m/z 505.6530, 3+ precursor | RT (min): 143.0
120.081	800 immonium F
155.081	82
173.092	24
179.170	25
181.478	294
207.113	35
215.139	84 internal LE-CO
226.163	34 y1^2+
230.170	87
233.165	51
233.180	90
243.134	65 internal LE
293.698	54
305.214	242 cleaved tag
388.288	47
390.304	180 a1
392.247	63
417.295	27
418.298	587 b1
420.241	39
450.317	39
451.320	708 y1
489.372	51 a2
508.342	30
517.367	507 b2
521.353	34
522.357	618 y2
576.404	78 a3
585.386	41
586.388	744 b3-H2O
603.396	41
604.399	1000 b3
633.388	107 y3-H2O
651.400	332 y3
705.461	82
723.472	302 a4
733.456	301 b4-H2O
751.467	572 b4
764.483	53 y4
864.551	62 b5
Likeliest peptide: [TMTpro]-LVSFLEAK[TMTpro] (0.99)
Calculated monoisotopic mass: 1513.9365 Da
Intensity explained: 86%
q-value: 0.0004

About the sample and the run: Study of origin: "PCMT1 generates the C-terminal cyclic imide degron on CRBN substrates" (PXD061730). The study covers Homo sapiens and Mus musculus. Sample conditions: run type: fraction series; material: hippocampus; tmt channels: wild type and Crbn knockout mice (4 each); fraction: 7. Cleaved with trypsin. Mass spectrometer Orbitrap Eclipse, fragmentation HCD.